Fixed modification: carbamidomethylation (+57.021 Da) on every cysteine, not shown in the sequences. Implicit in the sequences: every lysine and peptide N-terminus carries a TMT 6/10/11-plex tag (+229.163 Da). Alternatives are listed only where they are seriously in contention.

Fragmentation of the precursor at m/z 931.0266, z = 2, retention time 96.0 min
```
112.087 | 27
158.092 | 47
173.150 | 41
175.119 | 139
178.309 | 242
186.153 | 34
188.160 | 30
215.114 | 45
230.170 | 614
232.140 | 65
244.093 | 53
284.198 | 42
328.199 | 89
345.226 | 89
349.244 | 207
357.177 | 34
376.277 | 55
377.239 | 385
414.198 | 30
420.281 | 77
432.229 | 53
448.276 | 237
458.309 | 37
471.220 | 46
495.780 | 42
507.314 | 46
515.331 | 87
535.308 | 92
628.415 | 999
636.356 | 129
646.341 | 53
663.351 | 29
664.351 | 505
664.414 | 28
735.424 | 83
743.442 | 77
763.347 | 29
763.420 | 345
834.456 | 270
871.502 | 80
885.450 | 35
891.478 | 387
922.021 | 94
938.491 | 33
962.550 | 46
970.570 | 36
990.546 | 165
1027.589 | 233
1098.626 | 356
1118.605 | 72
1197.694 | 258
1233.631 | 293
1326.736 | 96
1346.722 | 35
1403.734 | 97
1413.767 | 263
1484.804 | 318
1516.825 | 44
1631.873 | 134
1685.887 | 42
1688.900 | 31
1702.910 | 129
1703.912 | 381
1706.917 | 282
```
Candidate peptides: {"FASEVAGVQDLGILGR": 0.99}
Modified residues: only the fixed ones; Theoretical neutral mass: 1860.0308 Da; Backbone bonds with an ion: 15 of 15; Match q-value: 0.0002; Observed mass: 1860.039 Da
Matched peaks: 175.119 = y1, 232.140 = y2, 345.226 = y3, 458.309 = y4, 515.331 = y5, 628.415 = y6, 743.442 = y7, 871.502 = y8, 970.570 = y9, 1027.589 = y10, 1098.626 = y11, 1197.694 = y12, 1326.736 = y13, 1413.767 = y14, 1484.804 = y15, 377.239 = b1, 448.276 = b2, 535.308 = b3, 664.351 = b4, 763.420 = b5, 834.456 = b6, 891.478 = b7, 990.546 = b8, 1118.605 = b9, 1233.631 = b10, 1346.722 = b11, 1403.734 = b12, 1516.825 = b13, 158.092 = y1-NH3, 215.114 = y2-NH3, 328.199 = y3-NH3, 646.341 = b4-H2O, 349.244 = a1, 420.281 = a2, 507.314 = a3, 636.356 = a4, 735.424 = a5, 962.550 = a8, 922.021 = prec-H2O++, 244.093 = int. QD, 284.198 = int. LGI, 357.177 = int. QDL, 414.198 = int. QDLG, 112.087 = immonium R-NH3, 230.170 = intact tag

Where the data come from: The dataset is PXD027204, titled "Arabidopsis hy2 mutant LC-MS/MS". Organism: Arabidopsis thaliana. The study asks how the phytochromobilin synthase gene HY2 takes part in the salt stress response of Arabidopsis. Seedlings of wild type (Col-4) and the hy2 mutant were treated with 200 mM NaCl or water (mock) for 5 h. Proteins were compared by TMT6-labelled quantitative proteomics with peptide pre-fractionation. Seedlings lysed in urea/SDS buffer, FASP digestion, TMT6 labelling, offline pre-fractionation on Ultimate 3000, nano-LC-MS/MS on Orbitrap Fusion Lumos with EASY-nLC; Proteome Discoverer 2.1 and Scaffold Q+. The sample: strain: Col-4; material: seedlings; genotype: wild type; medium: half-strength Murashige and Skoog, 1% sucrose, agar; fraction: 5. Peptides were generated by digestion with trypsin. How were the spectra acquired? On Orbitrap Fusion Lumos, using HCD.